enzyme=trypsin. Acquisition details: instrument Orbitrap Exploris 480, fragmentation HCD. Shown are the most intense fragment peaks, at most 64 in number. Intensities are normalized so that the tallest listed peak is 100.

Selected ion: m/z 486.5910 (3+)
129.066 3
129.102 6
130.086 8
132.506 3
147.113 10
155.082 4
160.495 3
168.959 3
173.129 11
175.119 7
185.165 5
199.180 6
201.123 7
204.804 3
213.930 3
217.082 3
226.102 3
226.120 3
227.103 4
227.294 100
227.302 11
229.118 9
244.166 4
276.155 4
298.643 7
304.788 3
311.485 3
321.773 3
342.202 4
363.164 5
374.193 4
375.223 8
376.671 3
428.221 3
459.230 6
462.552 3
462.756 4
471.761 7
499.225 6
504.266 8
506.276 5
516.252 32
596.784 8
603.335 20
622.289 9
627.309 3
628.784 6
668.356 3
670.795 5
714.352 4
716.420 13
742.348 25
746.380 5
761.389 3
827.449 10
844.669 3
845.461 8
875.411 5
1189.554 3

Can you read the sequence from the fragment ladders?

The neutral mass calculated from the precursor m/z 486.5910 and charge 3+ is 1456.751 Da.

y ions in order from the C-terminus, measured from water plus a proton (19.018):
y1 147.113: +128.095 = K
y2 276.155: +129.042 = E
y3 375.223: +99.068 = V
y4 504.266: +129.043 = E
y5 603.335: +99.069 = V
y6 716.420: +113.085 = L/I
y7 845.461: +129.041 = E
Subtracting the last y ion from MH+: 612.30 = an unresolved gap

b series from the N-terminal end, starting value H+ (1.007):
b 459.230: +458.223 = an unresolved gap
b 516.252: +57.022 = G
b 742.348: +226.096 = maybe E + P; order not shown

The complement of y 845.461 lies 97.05 from b 516.252: P

These singly charged ions give only part of the sequence: [458.223 Da]GPELVEVEK. I and L are not distinguished.

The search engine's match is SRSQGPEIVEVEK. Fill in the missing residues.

458.223 = SRSQ (calculated 458.224)
Its calculated mass is 1456.752 Da, and the precursor gives 1456.751.

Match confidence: secure, 99%
What each peak is: 516.252 [b5]; 742.348 [b7]; 603.335 [y5]; 716.420 [y6]; 147.113 [y1]; 827.449 [y7-H2O]; 130.086 [y1-NH3]; 504.266 [y4]; 845.461 [y7]; 375.223 [y3]; 298.643 [b6-NH3²⁺]; 471.761 [y8²⁺]; 129.102 [y1-H2O]; 499.225 [b5-NH3]; 459.230 [b4]; 363.164 [b7-NH3²⁺]; 276.155 [y2]; 342.202 [internal EIV]; 462.756 [y8-H2O²⁺]; 714.352 [a7]; 428.221 [b8²⁺]